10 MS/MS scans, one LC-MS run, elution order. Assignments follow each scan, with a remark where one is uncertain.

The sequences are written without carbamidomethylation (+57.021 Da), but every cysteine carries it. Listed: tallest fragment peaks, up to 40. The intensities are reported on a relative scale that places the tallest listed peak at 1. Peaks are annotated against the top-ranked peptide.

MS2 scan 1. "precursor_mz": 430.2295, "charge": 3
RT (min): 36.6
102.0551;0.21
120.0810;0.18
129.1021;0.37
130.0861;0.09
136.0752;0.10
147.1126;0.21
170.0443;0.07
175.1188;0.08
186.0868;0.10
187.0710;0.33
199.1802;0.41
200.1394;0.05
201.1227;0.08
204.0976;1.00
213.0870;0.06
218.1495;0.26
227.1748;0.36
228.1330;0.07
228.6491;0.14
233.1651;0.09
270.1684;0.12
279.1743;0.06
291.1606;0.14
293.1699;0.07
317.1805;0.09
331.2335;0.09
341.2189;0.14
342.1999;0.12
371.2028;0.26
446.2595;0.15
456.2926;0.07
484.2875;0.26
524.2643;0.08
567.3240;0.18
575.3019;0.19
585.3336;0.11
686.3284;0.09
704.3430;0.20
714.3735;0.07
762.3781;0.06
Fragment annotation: no ion series assigned
Rank 1: none found

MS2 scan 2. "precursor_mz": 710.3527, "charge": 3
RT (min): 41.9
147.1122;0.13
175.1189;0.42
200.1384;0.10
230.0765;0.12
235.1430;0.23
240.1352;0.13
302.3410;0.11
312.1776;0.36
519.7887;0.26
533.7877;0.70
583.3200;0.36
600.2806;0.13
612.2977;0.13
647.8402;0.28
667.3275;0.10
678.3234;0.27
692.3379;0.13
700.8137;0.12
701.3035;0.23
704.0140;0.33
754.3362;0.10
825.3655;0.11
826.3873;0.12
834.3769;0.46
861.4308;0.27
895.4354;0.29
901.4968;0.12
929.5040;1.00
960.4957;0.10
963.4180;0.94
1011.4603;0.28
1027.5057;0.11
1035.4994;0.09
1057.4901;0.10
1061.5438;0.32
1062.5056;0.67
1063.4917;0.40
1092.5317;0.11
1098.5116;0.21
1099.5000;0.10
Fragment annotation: 929.5040 b9, 963.4180 y7, 533.7877 b10++, 834.3769 y6, 175.1189 y1, 312.1776 y2, 583.3200 b11++, 704.0140 parent-H2O+++, 647.8402 b12++, 600.2806 y9++
Rank 1: ERGITISTAHVEYETEHR at M+1 0.90

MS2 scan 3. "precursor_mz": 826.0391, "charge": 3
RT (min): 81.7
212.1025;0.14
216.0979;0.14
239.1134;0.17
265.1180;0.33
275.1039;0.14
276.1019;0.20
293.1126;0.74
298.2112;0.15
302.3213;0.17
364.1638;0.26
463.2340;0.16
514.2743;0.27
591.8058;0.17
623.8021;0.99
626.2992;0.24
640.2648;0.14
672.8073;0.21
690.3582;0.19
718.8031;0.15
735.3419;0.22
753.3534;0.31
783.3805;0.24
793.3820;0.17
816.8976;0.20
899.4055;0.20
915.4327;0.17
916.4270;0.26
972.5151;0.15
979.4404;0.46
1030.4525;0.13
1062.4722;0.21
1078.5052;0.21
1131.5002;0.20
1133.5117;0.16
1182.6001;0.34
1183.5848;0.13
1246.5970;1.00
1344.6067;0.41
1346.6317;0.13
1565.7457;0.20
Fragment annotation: 1344.6067 y11, 753.3534 b8, 364.1638 y3, 916.4270 b9, 626.2992 y5, 735.3419 b8-H2O, 672.8073 y11++, 1062.4722 y8, 1131.5002 b11, 899.4055 y7, 239.1134 b2, 1133.5117 y9, 463.2340 y4, 216.0979 AGS internal, 640.2648 b7, 1030.4525 b10
Rank 1: THADAGSLYNTPNAYCIYVCGK at M+1 0.99

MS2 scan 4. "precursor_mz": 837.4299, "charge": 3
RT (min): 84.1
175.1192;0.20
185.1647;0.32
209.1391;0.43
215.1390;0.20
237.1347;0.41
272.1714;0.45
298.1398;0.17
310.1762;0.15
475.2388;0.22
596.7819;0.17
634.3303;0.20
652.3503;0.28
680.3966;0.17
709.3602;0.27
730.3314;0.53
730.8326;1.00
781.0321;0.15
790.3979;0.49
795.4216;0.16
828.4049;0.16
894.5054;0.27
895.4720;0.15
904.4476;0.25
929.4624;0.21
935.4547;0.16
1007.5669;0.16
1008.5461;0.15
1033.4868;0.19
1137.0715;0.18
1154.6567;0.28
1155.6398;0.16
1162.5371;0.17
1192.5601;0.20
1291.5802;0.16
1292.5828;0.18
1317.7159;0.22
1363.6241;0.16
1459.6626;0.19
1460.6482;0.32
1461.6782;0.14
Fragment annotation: 209.1391 a2, 237.1347 b2, 1154.6567 y9, 652.3503 b6, 709.3602 b7, 894.5054 y7, 1317.7159 y10, 929.4624 y15++, 634.3303 b6-H2O, 1192.5601 b11, 1137.0715 y19++, 596.7819 b11++, 680.3966 y5, 935.4547 b9, 1007.5669 y8, 795.4216 y6, 310.1762 y2
Rank 1: HVNTTVGPEQEYFLVDKELYK at M+1 0.99

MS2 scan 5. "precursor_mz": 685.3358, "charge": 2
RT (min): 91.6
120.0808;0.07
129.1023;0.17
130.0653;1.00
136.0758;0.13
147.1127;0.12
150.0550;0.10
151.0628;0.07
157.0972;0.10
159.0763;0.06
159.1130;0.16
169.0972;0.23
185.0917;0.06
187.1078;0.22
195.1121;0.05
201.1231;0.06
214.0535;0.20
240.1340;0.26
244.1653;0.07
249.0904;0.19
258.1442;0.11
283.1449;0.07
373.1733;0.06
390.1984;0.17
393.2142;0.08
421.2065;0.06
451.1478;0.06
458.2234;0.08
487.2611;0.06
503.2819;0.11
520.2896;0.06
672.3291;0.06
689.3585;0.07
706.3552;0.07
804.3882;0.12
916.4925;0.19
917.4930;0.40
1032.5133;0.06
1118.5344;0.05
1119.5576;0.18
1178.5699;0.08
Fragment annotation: no ion series assigned
Rank 1: unidentified

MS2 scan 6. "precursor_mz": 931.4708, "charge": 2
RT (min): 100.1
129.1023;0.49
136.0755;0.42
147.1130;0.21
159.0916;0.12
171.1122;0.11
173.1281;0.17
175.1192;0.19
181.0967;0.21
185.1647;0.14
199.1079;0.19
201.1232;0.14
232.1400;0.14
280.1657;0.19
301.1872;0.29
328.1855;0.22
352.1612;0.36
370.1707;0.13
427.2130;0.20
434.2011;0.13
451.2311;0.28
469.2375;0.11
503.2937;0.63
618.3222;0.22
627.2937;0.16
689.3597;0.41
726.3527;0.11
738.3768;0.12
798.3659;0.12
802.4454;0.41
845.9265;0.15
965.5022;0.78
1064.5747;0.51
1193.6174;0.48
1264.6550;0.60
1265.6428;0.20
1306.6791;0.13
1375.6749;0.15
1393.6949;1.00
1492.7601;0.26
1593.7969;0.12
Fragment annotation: no ion series assigned
Rank 1: unassigned

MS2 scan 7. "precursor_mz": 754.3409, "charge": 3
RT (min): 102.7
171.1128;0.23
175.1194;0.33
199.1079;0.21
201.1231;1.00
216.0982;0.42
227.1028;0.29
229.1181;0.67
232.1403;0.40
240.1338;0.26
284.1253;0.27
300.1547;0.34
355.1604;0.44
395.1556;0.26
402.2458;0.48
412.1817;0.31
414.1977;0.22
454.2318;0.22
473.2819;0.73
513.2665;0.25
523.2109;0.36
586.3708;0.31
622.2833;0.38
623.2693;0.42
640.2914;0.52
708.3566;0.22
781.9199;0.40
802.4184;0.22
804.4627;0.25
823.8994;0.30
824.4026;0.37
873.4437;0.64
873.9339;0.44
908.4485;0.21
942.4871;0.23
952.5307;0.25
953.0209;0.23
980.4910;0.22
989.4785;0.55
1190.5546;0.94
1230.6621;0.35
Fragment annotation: 473.2819 y5, 989.4785 y9, 402.2458 y4, 216.0982 b2, 232.1403 y2, 175.1194 y1, 586.3708 y6
Rank 1: SQFEASGDFDSVDCQIAGLGR at M+2 0.90

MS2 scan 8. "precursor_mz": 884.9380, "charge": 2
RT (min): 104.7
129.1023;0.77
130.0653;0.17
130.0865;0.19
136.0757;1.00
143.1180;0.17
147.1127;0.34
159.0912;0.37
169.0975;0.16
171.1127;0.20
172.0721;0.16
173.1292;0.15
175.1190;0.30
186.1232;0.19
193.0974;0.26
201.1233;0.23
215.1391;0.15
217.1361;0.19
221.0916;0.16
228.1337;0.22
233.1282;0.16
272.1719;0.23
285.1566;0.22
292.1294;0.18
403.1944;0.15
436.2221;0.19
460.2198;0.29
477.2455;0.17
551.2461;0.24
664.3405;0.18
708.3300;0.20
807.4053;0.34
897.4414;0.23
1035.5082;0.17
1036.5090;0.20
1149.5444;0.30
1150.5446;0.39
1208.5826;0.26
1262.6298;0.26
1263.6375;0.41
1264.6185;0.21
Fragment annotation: 136.0757 imm. Y, 129.1023 y1-H2O, 1263.6375 y11 13C, 1150.5446 y10 13C, 147.1127 y1, 1149.5444 y10, 193.0974 a2, 1262.6298 y11, 551.2461 y5, 201.1233 y2-NH3, 285.1566 NGL internal, 1036.5090 y9 13C, 130.0865 y1-NH3, 436.2221 y4, 1035.5082 y9, 221.0916 b2
Rank 1: GYNGLLNEEIIDMSAK at M+2 0.90 or GYN[+0.9840]GLLNEEIIDMSAK at M+1 0.05
The extra dalton could be deamidation or an isotope peak.

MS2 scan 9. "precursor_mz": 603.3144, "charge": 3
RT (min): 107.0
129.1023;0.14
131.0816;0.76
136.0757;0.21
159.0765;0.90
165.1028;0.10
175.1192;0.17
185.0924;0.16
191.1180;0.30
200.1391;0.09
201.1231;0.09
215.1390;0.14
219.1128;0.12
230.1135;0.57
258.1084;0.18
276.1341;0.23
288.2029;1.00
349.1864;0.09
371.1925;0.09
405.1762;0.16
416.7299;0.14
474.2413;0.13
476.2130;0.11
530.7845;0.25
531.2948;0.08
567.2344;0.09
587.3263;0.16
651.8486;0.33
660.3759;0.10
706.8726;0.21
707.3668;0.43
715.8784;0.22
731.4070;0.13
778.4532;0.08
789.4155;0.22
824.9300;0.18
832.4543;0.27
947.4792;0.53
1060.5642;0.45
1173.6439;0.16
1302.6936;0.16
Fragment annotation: 288.2029 y2, 159.0765 b2, 131.0816 a2, 230.1135 b3, 947.4792 y8, 1060.5642 y9, 707.3668 y12-NH3++, 651.8486 y11++, 191.1180 AF-CO internal, 832.4543 y7, 530.7845 y9++, 276.1341 FQ internal, 789.4155 y13++, 715.8784 y12++, 706.8726 y12-H2O++, 824.9300 y14++, 258.1084 QE internal, 175.1192 y1, 587.3263 y10++, 405.1762 FQE internal, 1173.6439 y10, 1302.6936 y11, 416.7299 y7++, 474.2413 y8++, 731.4070 y6, 219.1128 AF internal, 476.2130 AFQE internal, 371.1925 QEI internal
Rank 1: SAAFQEIIDTAEKDLR at M+1 0.99

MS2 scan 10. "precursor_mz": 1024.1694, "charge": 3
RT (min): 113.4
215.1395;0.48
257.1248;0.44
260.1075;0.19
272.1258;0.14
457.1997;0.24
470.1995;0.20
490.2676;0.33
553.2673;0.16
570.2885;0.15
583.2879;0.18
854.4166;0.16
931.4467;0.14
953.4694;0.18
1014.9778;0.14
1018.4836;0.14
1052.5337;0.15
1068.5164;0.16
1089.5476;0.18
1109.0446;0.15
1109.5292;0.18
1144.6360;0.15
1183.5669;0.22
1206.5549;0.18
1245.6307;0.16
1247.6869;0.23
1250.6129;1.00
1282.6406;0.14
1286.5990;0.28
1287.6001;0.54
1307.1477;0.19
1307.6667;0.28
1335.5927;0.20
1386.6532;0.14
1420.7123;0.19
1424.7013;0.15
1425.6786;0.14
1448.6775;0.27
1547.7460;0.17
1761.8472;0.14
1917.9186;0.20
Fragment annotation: 1250.6129 y22++, 257.1248 b3, 1448.6775 y12, 457.1997 b5, 1917.9186 y17, 1335.5927 y11, 1307.1477 y23++, 1206.5549 y10, 583.2879 PWGEI internal, 1547.7460 y13, 553.2673 b6-NH3, 570.2885 b6, 1109.0446 y20++, 1761.8472 y15, 272.1258 AAE internal
Rank 1: ANAAELPWGEIGVDVVLECTGFYTSKDK at M+1 0.90

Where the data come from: Enzyme used for proteolysis: trypsin.